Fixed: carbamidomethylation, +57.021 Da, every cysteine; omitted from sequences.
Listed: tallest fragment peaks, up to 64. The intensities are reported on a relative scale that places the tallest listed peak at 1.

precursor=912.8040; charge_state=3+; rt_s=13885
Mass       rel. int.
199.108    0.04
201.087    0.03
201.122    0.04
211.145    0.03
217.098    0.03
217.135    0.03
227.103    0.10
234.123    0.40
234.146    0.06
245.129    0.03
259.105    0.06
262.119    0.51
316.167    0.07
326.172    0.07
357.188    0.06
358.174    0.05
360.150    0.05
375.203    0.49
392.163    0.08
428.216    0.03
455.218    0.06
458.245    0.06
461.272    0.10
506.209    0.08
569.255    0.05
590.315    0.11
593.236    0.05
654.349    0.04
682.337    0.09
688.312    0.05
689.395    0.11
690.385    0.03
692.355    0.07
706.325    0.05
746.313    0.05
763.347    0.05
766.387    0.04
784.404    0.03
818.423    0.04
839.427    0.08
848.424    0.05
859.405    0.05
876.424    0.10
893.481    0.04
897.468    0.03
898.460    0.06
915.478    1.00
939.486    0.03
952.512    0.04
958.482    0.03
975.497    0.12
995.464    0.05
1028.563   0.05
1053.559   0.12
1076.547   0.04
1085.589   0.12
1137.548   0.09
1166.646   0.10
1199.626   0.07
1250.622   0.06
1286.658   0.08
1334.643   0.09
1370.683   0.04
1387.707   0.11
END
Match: NFIPFM(+15.99)NSLGLVTSNGLPEVENLSK (99%)
Molecular formula: C122H194N30O39S | Mass error: +2.2 ppm | Protein match: Retinoblastoma-associated protein (RB1, P06400) | Taxon: Homo sapiens
Peak identities:
234.146: y2
461.272: y4
590.315: y5
818.423: y7
915.478: y8
458.245: y8++
1028.563: y9
1085.589: y10
1199.626: y11
1286.658: y12
1387.707: y13
262.119: b2
375.203: b3
1137.548: b10
1250.622: b11
897.468: y8-H2O
898.460: y8-NH3
1370.683: y13-NH3
357.188: b3-H2O
358.174: b3-NH3
234.123: a2
199.108: internal PE-CO
201.122: internal SL
211.145: internal IP
217.135: internal PF-CO
227.103: internal PE
245.129: internal PF
259.105: internal SNG
326.172: internal PEV
360.150: internal TSNG
392.163: internal PFM(+15.99)
455.218: internal PEVE
506.209: internal PFM(+15.99)N
569.255: internal PEVEN
593.236: internal PFM(+15.99)NS
682.337: internal PEVENL
706.325: internal PFM(+15.99)NSL

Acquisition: The sample originates from Homo sapiens. SDS lysis, acetone precipitation, LysC/trypsin digestion, C18 StageTip desalting; single-run 250 min nanoLC gradient on Q Exactive / Q Exactive HF, top-5 HCD, Orbitrap. Experimental condition: material: cell line; strain: JHOS4. The digesting enzyme was trypsin. Fragmentation technique: HCD.